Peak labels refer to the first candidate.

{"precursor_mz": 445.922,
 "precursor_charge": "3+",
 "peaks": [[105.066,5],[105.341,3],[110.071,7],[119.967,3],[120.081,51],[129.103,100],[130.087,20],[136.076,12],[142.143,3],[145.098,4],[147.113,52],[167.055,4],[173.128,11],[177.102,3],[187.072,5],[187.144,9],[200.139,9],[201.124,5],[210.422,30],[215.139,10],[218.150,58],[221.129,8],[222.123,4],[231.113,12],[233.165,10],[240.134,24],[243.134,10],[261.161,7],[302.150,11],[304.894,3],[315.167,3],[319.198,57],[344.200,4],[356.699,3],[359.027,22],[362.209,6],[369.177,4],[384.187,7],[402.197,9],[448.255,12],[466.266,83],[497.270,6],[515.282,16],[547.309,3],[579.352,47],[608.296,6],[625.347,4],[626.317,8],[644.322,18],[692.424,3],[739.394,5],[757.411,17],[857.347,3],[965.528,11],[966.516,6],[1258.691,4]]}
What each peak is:
129.103 y(1)-H2O+
466.266 y(4)+
218.150 y(2)+
319.198 y(3)+
147.113 y(1)+
120.081 F immonium
579.352 y(5)+
130.087 y(1)-NH3+
644.322 b(6)+
757.411 b(7)+
448.255 y(4)-H2O+
965.528 y(9)+
215.139 a(2)+
233.165 internal IF-CO
243.134 b(2)+
200.139 y(2)-H2O+
402.197 internal KGES
626.317 b(6)-H2O+
261.161 internal IF
362.209 internal IFT
739.394 b(7)-H2O+
187.072 internal GE
201.124 y(2)-NH3+
344.200 internal IFT-H2O
315.167 internal EKG
Best hit: IEKGESLIFTAK
Probability correct: 0.95
Other candidates: n/a
Explained intensity: 72%
From protein: Trigger factor (tig, P80698)
Residues: 98-109
Organism: Bacillus subtilis
Order taken from the database: I1-E2, G4-S6

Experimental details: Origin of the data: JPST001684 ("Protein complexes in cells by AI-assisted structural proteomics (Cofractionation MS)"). Sample species: Bacillus subtilis subsp. subtilis str. 168. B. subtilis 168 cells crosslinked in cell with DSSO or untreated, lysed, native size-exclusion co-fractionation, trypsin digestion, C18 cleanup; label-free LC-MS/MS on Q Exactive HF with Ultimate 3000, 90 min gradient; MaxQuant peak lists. The sample: strain: 168. The protease here was trypsin.